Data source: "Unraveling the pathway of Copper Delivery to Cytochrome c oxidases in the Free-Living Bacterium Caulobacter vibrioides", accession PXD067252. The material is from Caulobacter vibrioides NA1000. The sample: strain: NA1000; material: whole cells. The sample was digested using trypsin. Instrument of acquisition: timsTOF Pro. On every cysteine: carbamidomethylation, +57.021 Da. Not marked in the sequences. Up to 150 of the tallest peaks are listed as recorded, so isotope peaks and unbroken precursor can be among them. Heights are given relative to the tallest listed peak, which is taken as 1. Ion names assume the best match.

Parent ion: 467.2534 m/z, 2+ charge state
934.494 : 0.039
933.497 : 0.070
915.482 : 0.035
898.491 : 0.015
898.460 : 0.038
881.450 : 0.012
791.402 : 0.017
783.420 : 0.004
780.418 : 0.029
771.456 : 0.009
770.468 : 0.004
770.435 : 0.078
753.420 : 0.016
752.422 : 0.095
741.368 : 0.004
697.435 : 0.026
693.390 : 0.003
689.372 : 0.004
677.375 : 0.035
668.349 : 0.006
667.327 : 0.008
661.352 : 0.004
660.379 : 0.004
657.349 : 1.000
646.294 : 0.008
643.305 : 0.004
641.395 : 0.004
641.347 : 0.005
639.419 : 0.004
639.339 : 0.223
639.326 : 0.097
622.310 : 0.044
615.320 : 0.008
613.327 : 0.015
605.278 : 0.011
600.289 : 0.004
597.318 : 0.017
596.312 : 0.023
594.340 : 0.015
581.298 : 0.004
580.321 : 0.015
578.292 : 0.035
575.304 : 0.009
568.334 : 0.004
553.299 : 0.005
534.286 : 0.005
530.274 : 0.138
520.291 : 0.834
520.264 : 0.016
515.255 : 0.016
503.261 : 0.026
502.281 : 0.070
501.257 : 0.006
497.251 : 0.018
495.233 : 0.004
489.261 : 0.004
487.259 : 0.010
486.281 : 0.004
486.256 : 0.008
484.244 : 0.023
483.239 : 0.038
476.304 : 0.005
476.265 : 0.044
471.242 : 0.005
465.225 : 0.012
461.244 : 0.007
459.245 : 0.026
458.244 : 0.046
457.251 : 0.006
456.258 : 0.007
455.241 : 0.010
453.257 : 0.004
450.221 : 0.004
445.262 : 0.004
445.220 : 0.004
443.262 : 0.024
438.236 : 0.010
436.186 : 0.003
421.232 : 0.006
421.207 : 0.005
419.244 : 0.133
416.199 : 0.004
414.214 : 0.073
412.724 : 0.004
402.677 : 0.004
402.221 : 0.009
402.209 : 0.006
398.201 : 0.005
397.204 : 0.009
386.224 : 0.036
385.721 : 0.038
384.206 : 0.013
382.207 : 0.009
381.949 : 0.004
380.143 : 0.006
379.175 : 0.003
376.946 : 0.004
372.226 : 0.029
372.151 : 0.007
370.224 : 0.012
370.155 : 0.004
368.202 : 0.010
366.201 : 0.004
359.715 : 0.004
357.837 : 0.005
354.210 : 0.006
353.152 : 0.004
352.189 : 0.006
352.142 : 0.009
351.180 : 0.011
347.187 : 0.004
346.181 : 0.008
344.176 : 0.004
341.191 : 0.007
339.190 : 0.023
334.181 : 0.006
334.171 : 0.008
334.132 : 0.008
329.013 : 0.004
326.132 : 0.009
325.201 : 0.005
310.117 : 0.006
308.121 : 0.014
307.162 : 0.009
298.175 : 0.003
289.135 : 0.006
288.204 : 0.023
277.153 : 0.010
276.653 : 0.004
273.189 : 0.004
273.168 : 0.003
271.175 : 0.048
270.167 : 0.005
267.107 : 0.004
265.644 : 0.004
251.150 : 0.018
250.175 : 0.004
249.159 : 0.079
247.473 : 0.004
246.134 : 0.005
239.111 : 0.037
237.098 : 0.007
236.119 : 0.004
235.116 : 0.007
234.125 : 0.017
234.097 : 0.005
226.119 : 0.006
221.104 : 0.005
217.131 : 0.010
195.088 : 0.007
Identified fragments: 288.20 (y2 +IR); 419.24 (y3 +M); 520.29 (y4 +T); 657.35 (y5 +H); 770.44 (y6 +L); 385.72 (y6 2+); 277.15 (b2 +YL); 414.21 (b3 +H); 271.18 (y2-NH3); 402.22 (y3-NH3); 502.28 (y4-H2O); 503.26 (y4-NH3); 639.34 (y5-H2O); 752.42 (y6-H2O); 497.25 (b4-H2O); 741.37 (b6-H2O); 249.16 (a2); 458.24 (p-H2O 2+); 933.50 (p); 251.15 (int LH); 346.18 (int TMI); 352.14 (int HTM-H2O); 370.16 (int HTM); 483.24 (int LHTM); 347.19 (int TMI isotope); 386.22 (y6 2+ isotope); 484.24 (int LHTM isotope); 753.42 (y6-H2O isotope); 934.49 (p isotope)
Peptide: YLHTMIR
Posterior probability: 99%
Precursor error: +2.2 ppm
Neutral mass: 932.492 Da